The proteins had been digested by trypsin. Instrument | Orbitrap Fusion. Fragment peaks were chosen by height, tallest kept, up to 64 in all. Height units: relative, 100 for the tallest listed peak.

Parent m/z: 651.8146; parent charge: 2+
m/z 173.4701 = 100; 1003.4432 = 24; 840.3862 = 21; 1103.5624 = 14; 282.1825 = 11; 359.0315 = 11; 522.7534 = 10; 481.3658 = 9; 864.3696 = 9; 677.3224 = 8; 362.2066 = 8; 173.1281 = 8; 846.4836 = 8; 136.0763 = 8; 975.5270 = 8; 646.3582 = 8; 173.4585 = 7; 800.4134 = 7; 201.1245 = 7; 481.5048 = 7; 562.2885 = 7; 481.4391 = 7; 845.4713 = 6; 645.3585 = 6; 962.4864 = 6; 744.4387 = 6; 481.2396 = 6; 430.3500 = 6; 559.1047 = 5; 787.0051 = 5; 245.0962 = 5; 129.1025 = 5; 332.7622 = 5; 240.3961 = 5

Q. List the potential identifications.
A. ISVYYN[+0.9840]EATGGK (confidence 98%)

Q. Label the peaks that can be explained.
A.
y(1)-H2O: 129.1025
Imm-Y: 136.0763
a(2): 173.1281
b(2): 201.1245
b(3)-H2O: 282.1825
y(4): 362.2066
y(6): 562.2885
y(7): 677.3224
y(8): 840.3862
y(9): 1003.4432

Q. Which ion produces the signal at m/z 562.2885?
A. Ion: y(6). m/z: 562.2885. Corresponds to the last 6 residues (EATGGK), charge 1+.